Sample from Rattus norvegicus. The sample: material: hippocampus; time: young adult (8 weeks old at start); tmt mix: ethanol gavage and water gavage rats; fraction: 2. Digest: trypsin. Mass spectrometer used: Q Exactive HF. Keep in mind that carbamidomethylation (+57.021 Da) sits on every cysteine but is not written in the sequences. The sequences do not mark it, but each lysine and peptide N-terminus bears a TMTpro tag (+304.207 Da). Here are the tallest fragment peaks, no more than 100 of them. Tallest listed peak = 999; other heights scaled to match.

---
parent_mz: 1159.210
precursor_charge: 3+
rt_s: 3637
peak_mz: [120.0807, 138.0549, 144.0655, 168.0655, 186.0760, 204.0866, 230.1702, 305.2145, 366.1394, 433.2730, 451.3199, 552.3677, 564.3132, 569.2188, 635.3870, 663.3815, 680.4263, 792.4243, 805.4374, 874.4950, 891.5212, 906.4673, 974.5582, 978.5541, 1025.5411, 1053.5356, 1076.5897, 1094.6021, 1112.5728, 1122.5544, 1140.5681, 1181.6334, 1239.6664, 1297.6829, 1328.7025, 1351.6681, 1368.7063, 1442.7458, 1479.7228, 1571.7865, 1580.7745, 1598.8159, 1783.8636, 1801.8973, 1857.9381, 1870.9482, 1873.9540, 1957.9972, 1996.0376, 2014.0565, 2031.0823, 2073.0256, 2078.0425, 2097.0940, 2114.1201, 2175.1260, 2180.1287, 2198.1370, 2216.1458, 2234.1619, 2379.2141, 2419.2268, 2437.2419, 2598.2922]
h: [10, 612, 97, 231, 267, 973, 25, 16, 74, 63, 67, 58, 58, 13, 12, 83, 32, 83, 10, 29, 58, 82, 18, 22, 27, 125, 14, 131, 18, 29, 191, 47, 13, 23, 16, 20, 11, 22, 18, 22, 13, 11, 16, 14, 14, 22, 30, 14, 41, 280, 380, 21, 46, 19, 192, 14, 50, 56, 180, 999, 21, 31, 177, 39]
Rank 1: QMVENFSPNQTK with an N-glycan of about 1445 Da, composition not settled (0.90)
Fragment assignments: 2234.1619 -> Y1+, 204.0866 -> oxonium HexNAc, 138.0549 -> oxonium HexNAc fragment, 2031.0823 -> Y0+, 186.0760 -> oxonium HexNAc-H2O, 168.0655 -> oxonium HexNAc-2H2O, 1140.5681 -> b7+, 2437.2419 -> Y2+, 1053.5356 -> b6+, 144.0655 -> oxonium HexNAc fragment, 663.3815 -> b3+, 792.4243 -> b4+, 906.4673 -> b5+, 366.1394 -> oxonium HexHexNAc, 451.3199 -> y1+, 433.2730 -> b1+, 552.3677 -> y2+, 891.5212 -> y5+, 564.3132 -> b2+, 680.4263 -> y3+, 1122.5544 -> b7-H2O+, 874.4950 -> y5-NH3+, 1025.5411 -> a6+, 978.5541 -> y6+, 1351.6681 -> b9+, 1112.5728 -> a7+, 1479.7228 -> b10+, 305.2145 -> tag ion, 1580.7745 -> b11+, 1239.6664 -> y8+, 635.3870 -> a3+, 1368.7063 -> y9+, 1598.8159 -> y11+, 120.0807 -> F immonium